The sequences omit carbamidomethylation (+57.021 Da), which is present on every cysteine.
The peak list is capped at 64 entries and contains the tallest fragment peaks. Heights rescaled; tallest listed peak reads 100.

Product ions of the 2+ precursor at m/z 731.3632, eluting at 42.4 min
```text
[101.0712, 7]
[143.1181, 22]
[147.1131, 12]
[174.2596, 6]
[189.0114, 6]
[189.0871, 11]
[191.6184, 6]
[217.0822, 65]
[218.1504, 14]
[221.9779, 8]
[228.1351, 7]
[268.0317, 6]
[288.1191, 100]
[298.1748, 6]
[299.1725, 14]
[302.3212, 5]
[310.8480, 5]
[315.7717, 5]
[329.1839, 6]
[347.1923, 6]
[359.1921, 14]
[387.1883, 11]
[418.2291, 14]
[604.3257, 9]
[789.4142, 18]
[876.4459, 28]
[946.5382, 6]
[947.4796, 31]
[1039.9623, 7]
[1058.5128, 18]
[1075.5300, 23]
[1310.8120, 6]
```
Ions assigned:
147.1131: y(1) +K
218.1504: y(2) +A
347.1923: y(3) +E
418.2291: y(4) +A
604.3257: y(6) +SV
789.4142: y(8) +GQ
876.4459: y(9) +S
947.4796: y(10) +A
1075.5300: y(11) +Q
217.0822: b(2) +SE
288.1191: b(3) +A
387.1883: b(4) +V
329.1839: y(3)-18
1058.5128: y(11)-17
189.0871: a(2)
359.1921: a(4)
228.1351: internal-VQ
299.1725: internal-AVQ
101.0712: imm. Q
Peptide: SEAVQASGQSVAEAK [firm, 99%]
Mods: none | Formula: C59H100N18O25 | Precursor error: +0.8 ppm | Matched intensity: 81% | Cleavages seen: 11 of 14 | Precursor neutral mass: 1460.712 Da

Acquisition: The study covers Leishmania tarentolae and Trypanosoma cruzi cruzi. Peptides were generated by digestion with trypsin. Instrument: Q Exactive; fragmentation: HCD.